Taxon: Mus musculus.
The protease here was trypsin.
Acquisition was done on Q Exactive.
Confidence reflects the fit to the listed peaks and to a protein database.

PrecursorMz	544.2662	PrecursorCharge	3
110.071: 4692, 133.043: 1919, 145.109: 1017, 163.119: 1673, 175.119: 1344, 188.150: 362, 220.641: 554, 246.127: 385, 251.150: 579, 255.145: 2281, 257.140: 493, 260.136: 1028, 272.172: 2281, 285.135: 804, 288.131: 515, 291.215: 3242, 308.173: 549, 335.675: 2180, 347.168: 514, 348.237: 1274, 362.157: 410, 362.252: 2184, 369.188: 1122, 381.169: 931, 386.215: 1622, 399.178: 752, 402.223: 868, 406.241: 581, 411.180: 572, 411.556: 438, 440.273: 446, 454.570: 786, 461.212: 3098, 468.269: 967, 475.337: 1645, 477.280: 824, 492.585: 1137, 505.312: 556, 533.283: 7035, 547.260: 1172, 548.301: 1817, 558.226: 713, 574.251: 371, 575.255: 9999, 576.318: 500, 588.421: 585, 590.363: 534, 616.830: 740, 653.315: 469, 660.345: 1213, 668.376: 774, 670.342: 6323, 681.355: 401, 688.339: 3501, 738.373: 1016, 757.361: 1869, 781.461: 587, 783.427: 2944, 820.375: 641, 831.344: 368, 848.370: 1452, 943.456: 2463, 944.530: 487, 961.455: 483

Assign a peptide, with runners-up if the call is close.
[iTRAQ4plex]-DSNNLC[Carbamidomethyl]LHFNPR (99%)

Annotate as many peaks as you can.
175.119 = y1, 272.172 = y2, 386.215 = y3, 533.283 = y4, 670.342 = y5, 335.675 = y5++, 783.427 = y6, 943.456 = y7, 260.136 = b1, 347.168 = b2, 461.212 = b3, 575.255 = b4, 688.339 = b5, 848.370 = b6, 961.455 = b7, 255.145 = y2-NH3, 369.188 = y3-NH3, 653.315 = y5-NH3, 558.226 = b4-NH3, 831.344 = b6-NH3, 547.260 = a4, 660.345 = a5, 820.375 = a6, 251.150 = internal-LH, 257.140 = internal-HF-CO, 285.135 = internal-HF, 399.178 = internal-HFN, 411.180 = internal-C[Carbamidomethyl]LH, 110.071 = immonium H, 133.043 = immonium C(cam), 145.109 = cleaved tag

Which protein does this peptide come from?
Galectin-1 (Lgals1, P16045), residues 38 to 49.